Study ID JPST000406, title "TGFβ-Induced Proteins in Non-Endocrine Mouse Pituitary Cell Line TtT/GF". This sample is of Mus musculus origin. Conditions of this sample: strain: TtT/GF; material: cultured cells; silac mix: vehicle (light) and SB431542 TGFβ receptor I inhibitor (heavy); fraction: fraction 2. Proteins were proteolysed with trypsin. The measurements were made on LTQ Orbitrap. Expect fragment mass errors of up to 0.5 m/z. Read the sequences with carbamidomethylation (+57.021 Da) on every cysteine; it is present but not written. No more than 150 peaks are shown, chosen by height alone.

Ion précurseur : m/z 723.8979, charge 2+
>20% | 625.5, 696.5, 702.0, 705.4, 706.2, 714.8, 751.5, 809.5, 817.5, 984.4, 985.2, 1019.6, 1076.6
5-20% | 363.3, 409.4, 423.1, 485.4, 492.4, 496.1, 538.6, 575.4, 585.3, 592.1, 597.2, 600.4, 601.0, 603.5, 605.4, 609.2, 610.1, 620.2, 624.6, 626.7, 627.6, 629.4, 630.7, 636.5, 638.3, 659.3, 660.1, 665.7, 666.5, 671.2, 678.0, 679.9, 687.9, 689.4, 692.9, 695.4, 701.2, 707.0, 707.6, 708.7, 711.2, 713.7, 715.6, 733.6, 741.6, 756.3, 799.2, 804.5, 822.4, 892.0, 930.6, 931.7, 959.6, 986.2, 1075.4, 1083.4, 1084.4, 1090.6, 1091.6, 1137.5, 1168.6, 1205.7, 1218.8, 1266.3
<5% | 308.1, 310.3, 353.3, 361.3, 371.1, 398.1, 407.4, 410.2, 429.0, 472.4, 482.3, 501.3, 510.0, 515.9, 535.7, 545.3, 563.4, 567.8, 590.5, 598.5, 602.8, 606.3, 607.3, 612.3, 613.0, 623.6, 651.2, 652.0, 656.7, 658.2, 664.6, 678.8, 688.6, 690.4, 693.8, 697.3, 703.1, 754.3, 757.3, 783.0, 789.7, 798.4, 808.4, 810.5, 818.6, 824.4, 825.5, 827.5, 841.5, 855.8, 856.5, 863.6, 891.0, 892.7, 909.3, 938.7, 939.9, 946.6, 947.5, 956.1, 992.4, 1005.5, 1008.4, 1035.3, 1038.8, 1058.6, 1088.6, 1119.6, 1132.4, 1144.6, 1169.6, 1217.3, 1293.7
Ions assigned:
- y2 +ER(+6.02), 310.3
- y3 +V, 409.4
- y5 +SE, 625.5
- y6 +A, 696.5
- y7 +L, 809.5
- y9 +PL, 1019.6
- y10 +G, 1076.6
- y11 +E, 1205.7
- y11++, 603.5
- b7, 638.3
- b8 +L, 751.5
- b9 +A, 822.4
- y10-H2O, 1058.6
- b4-H2O, 353.3
- b9-H2O, 804.5
- b12-H2O, 1119.6
- precursor-H2O++, 714.8
- y5 iso1, 626.7
- y6 iso1, 697.3
- y7 iso1, 810.5
First choice: AGIEGPLLASEVER(+6.02), secure, 99%
Modifications: a heavy SILAC label on R14
Calculated monoisotopic mass: 1445.7821 Da
Bonds covered: 8 of 13
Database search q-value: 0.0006
Protein match: Protein SON (Son, Q9QX47)
Taxon: Mus musculus
Stretches of unproven order: A1-I3, P6-L7, S10-E11, E13-R14